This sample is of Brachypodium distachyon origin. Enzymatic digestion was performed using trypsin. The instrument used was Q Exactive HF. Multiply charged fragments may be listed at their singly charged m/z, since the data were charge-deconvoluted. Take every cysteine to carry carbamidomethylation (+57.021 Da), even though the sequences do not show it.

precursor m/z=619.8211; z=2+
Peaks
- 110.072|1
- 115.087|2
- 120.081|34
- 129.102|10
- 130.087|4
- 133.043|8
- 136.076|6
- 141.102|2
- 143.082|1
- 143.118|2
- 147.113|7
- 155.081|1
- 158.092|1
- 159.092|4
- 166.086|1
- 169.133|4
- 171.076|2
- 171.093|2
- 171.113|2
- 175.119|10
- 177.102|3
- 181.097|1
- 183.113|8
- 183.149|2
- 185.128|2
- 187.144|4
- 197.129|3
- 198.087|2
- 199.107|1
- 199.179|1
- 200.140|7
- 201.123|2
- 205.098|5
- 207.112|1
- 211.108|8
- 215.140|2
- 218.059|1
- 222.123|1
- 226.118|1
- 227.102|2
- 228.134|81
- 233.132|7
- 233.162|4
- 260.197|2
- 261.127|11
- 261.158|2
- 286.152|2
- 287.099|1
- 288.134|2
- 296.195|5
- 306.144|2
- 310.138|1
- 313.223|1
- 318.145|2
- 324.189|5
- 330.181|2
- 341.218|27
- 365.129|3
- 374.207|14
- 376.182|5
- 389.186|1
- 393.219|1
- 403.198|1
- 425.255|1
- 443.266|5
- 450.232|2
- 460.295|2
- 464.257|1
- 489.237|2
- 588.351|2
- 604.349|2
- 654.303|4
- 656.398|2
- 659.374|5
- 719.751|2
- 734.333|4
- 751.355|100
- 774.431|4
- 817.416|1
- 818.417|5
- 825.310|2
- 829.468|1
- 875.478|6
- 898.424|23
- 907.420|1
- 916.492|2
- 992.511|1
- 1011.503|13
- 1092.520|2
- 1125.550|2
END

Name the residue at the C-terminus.
It is arginine (R).

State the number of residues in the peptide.
10 residues in total.

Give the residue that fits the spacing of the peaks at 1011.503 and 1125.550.
Between the peaks lies a gap of 114.047, matching asparagine (N), for which the residue mass is 114.043.

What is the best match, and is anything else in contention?
LNLFPGYMQR 0.99

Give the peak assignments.
| m/z | ion |
|---|---|
| 175.12 | y1 |
| 654.30 | y5 |
| 751.36 | y6 |
| 376.18 | y6++ |
| 898.42 | y7 |
| 1011.50 | y8 |
| 1125.55 | y9 |
| 228.13 | b2 |
| 341.22 | b3 |
| 158.09 | y1-NH3 |
| 286.15 | y2-NH3 |
| 734.33 | y6-NH3 |
| 211.11 | b2-NH3 |
| 324.19 | b3-NH3 |
| 200.14 | a2 |
| 313.22 | a3 |
| 155.08 | internal-PG |
| 261.16 | internal-LF |
| 318.15 | internal-PGY |
| 120.08 | Imm-F |
| 136.08 | Imm-Y |

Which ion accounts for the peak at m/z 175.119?
Peak m/z 175.119 -> y1: the last residue (R), charge 1+.

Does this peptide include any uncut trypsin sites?
None.

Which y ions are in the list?
y1, y5, y6, y7, y8 and y9.